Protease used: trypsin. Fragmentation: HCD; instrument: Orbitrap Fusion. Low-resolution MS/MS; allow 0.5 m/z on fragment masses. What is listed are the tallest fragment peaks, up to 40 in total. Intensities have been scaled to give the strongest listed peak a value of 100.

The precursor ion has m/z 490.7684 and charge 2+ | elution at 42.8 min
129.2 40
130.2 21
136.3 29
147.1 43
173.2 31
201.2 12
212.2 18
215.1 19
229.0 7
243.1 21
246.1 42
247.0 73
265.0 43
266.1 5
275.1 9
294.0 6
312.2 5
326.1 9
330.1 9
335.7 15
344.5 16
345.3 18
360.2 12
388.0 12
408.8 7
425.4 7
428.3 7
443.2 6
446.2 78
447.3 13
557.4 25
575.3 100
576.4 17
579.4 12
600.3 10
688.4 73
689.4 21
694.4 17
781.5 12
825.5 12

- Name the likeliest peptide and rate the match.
  EYLETVVK 0.99

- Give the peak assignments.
  - y5, 575.3
- y4, 446.2
- y6, 688.4
- y1, 147.1
- a2, 265.0
- y2, 246.1
- y5-H2O, 557.4
- y6 iso1, 689.4
- y3, 345.3
- y5 iso1, 576.4
- y6-H2O++, 335.7
- y4 iso1, 447.3
- b2-H2O, 275.1
- y4-H2O, 428.3
- y2-NH3, 229.0

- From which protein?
  ATPase (BK022_25865, A0A1S1NZU5), residues 343 to 350 (not unique: other genes encoding it, 1).